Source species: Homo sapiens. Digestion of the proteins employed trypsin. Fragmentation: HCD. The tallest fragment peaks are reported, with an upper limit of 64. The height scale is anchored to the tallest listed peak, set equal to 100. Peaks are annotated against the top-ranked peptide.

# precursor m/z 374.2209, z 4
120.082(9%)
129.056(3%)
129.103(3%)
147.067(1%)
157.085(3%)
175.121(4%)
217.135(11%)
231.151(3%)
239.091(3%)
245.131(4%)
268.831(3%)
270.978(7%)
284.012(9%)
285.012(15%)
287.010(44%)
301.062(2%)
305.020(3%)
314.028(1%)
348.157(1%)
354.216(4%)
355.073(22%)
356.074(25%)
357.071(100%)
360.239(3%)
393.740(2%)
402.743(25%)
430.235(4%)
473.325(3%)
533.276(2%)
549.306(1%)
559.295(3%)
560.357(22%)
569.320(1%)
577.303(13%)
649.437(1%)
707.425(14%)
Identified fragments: imm F = 120.08; y1+ = 175.12; y7+++ = 268.83; EAF internal = 348.16; y6++ = 354.22; y3+ = 360.24; y7-H2O++ = 393.74; y7++ = 402.74; b4+ = 430.24; y4+ = 473.33; a5+ = 549.31; b5-H2O+ = 559.30; y5+ = 560.36; b5+ = 577.30; y6+ = 707.43
Proposed peptide: KTEAFIPFSLGKR (confidence 99%)
Modifications: none
Elemental formula: C70H112N18O18
Calculated mass: 1492.8402 Da
Precursor mass error: +9.6 ppm
Source protein: Cytochrome P450 2B6 (CYP2B6, P20813)
Neutral mass: 1492.854 Da
Residues the ladder does not order: K1-A4, G11-K12